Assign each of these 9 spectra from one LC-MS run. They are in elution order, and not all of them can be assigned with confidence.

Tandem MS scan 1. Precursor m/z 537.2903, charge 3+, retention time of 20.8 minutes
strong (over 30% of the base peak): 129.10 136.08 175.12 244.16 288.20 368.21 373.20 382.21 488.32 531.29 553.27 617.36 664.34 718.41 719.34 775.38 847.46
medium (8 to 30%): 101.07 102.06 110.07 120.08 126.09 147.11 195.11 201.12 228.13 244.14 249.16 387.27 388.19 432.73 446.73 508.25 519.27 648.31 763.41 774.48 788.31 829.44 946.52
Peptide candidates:
- SRYEKVETETVIR - 0.99
Fragment ions:
718.41 → y6
664.34 → b5
488.32 → y4
847.46 → y7
175.12 → y1
617.36 → y5
373.20 → b6-18^2+
136.08 → Imm-Y
382.21 → b6^2+
531.29 → parent-18^3+
288.20 → y2
829.44 → y7-18
387.27 → y3
446.73 → b7^2+
201.12 → int(TV)
946.52 → y8
102.06 → Imm-E
763.41 → b6
244.14 → b2

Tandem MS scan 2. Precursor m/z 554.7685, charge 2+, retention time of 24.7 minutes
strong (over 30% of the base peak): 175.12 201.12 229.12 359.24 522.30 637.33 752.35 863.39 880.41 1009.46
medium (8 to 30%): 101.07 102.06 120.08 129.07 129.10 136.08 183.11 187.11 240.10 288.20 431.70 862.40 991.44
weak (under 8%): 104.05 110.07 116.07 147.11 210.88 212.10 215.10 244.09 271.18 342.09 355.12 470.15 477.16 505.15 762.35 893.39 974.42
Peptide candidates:
- VEQDDYALR - 0.99
Fragment ions:
880.41 → y7
201.12 → a2
752.35 → y6
522.30 → y4
637.33 → y5
359.24 → y3
229.12 → b2
175.12 → y1
1009.46 → y8
863.39 → y7-17
136.08 → Imm-Y
431.70 → y7-18^2+
288.20 → y2
101.07 → Imm-Q
862.40 → y7-18
102.06 → Imm-E
991.44 → y8-18
244.09 → int(QD)
271.18 → y2-17

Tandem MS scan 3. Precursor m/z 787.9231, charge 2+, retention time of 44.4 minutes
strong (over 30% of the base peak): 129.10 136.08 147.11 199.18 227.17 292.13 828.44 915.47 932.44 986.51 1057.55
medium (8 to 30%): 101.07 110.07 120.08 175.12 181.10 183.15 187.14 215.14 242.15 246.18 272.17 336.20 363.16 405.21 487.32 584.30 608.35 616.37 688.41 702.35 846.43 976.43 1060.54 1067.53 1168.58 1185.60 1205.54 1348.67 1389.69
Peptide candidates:
- IIYQAASPDEGALVK - 0.99
Fragment ions:
129.10 → y1-18
1057.55 → y11
199.18 → a2
136.08 → Imm-Y
828.44 → y8
227.17 → b2
915.47 → y9
986.51 → y10
292.13 → int(YQ)
147.11 → y1
1348.67 → y13
363.16 → int(YQA)
1168.58 → y12-17
616.37 → y6
1185.60 → y12
584.30 → y12-18^2+
101.07 → Imm-Q
405.21 → int(IYQ)
487.32 → y5
242.15 → int(GAL)
246.18 → y2

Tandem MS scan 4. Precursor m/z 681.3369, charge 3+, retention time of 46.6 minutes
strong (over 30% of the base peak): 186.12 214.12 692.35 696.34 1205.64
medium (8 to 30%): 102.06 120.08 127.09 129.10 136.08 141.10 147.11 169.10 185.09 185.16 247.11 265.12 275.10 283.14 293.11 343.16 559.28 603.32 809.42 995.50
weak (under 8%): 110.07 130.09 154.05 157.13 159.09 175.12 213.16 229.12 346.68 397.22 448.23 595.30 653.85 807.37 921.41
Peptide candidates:
- NVEYETTPLWIHGNGPSK - 0.99
Fragment ions:
186.12 → a2
214.12 → b2
1205.64 → y11
696.34 → y7
136.08 → Imm-Y
603.32 → y11^2+
265.12 → int(EY-28)
559.28 → y6
293.11 → int(EY)
343.16 → b3
129.10 → y1-18
102.06 → Imm-E
995.50 → y9
809.42 → y8
147.11 → y1
275.10 → int(EY-18)
185.09 → int(PS)
110.07 → Imm-H
130.09 → y1-17
159.09 → Imm-W
397.22 → int(PLW)
653.85 → y12^2+
229.12 → int(VE)

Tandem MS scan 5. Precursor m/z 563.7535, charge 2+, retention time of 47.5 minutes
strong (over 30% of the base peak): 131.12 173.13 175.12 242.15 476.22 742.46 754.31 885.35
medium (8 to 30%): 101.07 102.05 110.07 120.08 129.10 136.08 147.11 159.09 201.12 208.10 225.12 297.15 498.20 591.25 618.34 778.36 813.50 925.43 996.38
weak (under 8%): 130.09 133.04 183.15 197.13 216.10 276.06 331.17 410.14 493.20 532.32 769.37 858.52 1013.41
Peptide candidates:
- LQMYDWDR - 0.99
Fragment ions:
885.35 → y6
242.15 → b2
175.12 → y1
476.22 → y3
754.31 → y5
136.08 → Imm-Y
996.38 → y7-17
101.07 → Imm-Q
225.12 → b2-17
591.25 → y4
498.20 → y7-18^2+
159.09 → Imm-W
1013.41 → y7
410.14 → int(MYD)

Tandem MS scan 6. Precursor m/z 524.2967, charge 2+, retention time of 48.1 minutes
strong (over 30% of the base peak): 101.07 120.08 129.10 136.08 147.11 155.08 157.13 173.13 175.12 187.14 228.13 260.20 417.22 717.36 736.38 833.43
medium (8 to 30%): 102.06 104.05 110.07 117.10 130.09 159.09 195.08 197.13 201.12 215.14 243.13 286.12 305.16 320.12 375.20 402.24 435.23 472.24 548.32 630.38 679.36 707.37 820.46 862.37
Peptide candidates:
- QVILFNEGK - 0.30
- LTLSNGMAIK - 0.20
- VQIFNLEGK - 0.15
- NLLEFRAGK - 0.10
The fragments do not clearly separate these candidates.
Fragment ions under the best match:
120.08 → Imm-F
129.10 → y1-18
147.11 → y1
228.13 → b2
101.07 → a1
820.46 → y7
102.06 → Imm-E
130.09 → y1-17
707.37 → y6

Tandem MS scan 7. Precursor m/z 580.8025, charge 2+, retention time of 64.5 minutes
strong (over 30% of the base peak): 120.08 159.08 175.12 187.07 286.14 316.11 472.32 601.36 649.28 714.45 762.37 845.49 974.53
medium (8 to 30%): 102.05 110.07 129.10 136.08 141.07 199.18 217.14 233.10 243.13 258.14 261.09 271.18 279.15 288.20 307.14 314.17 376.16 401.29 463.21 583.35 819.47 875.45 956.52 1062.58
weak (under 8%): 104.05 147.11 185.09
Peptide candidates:
- GEEMLEAILR - 0.99
Fragment ions:
601.36 → y5
187.07 → b2
714.45 → y6
845.49 → y7
472.32 → y4
159.08 → a2
316.11 → b3
175.12 → y1
974.53 → y8
102.05 → Imm-E
288.20 → y2
401.29 → y3
243.13 → int(LE)
261.09 → int(EM)
233.10 → int(EM-28)
956.52 → y8-18
583.35 → y5-18
314.17 → int(LEA)
271.18 → y2-17
104.05 → Imm-M
Likely also present: DGLLLWC(cam)QR (2+, m/z 580.80): b3 286.14, y3 463.21, y4 649.28, y5 762.37, y6 875.45

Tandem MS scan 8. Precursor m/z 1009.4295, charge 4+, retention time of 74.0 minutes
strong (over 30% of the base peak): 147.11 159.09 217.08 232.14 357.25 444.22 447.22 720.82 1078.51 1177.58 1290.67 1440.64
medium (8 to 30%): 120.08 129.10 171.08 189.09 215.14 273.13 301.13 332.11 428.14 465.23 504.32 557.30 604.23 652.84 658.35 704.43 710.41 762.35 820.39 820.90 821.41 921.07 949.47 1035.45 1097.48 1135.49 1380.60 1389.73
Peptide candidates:
- TDDGGWNWDEVC(cam)IEDNKDMDGYDDKNQDSIFPIK - 0.90
Fragment ions:
357.25 → y3
159.09 → Imm-W
217.08 → b2
147.11 → y1
129.10 → y1-18
504.32 → y4
301.13 → int(GGW)
189.09 → a2
332.11 → b3
820.90 → y14^2+ isotope
704.43 → y6
1380.60 → y23^2+
820.39 → y14^2+
428.14 → b5-18
120.08 → Imm-F
652.84 → y11^2+
Likely also present: LAIETTVLVEQYTLPDGR (2+, m/z 1009.54): y2 232.14, y4 444.22, y5 557.30, y6 658.35, y7 821.41, y8 949.47, y9 1078.51, y10 1177.58, y11 1290.67, y12 1389.73

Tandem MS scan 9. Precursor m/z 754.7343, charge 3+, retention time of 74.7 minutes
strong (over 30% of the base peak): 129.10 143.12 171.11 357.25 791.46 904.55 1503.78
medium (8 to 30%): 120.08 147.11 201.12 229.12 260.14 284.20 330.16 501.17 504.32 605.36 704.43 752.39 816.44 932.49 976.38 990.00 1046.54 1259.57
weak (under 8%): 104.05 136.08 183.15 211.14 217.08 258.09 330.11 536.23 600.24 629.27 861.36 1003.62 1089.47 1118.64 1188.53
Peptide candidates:
- GILDTMKPC(cam)QDVLSVTFPIK - 0.99
Fragment ions:
143.12 → a2
357.25 → y3
129.10 → y1-18
171.11 → b2
1503.78 → y13
791.46 → y7
904.55 → y8
330.16 → int(LDT)
605.36 → y5
504.32 → y4
990.00 → y17^2+
147.11 → y1
752.39 → y13^2+
229.12 → int(LD)
501.17 → int(PC(cam)QD)
704.43 → y6
816.44 → y14^2+
260.14 → int(MK)
1046.54 → y18^2+
120.08 → Imm-F
284.20 → b3
932.49 → y16^2+
1259.57 → b11
201.12 → int(LS)
183.15 → int(PI-28)
211.14 → int(PI)
1118.64 → y10
1003.62 → y9
104.05 → Imm-M
600.24 → int(PC(cam)QDV)
258.09 → int(PC(cam))
217.08 → int(DT)

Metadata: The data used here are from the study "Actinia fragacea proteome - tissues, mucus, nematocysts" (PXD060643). Sample from Actinia fragacea. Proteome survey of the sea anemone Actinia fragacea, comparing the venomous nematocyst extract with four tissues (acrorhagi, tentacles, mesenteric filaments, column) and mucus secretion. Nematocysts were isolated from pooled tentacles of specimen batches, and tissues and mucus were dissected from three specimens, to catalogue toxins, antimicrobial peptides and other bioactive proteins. Conditions of this sample: material: nematocysts; extract: SDT buffer protein extract, trypsin digest. Proteins were proteolysed with trypsin. The instrument in this experiment was Q Exactive HF.